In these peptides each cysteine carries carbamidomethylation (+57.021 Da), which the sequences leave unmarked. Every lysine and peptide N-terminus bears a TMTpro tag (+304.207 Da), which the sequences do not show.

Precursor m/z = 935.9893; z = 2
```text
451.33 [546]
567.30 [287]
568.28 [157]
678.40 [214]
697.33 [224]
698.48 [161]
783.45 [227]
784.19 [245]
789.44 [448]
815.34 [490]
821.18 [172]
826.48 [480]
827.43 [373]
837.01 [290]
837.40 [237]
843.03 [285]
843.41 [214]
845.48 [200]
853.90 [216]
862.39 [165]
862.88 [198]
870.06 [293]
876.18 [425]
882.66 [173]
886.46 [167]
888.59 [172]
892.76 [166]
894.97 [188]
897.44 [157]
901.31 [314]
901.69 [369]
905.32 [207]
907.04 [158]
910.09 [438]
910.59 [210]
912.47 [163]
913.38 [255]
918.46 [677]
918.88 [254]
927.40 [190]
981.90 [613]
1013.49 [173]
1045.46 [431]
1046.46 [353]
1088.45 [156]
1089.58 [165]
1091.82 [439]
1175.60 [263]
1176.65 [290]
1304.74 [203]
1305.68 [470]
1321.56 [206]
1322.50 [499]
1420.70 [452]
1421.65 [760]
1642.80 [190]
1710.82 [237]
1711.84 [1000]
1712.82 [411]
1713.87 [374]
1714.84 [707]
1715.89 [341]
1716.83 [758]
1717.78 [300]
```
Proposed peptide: FDESFDEFVK (fairly confident)
Precursor mass error: -0.3 ppm; Explained intensity: 20%; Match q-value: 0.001; Specificity: one end was not made by the enzyme
Matched peaks: 451.33 = y1, 826.48 = y4, 1420.70 = b9, 1045.46 = b6, 1046.46 = b6 isotope, 567.30 = b2, 1175.60 = y7, 783.45 = b4, 697.33 = y3, 678.40 = b3-H2O, 1321.56 = b8, 1304.74 = y8, 912.47 = b5-H2O, 1088.45 = y6

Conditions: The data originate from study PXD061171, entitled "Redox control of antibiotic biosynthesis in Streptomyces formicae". Source species: Streptomyces formicae. Conditions of this sample: material: whole-cell biomass; medium: SFM agar; time: 5 days growth. Digest: trypsin. The mass spectrometer used was Orbitrap Eclipse, with CID as the fragmentation method. MS2 resolution: low (0.5 m/z tolerance).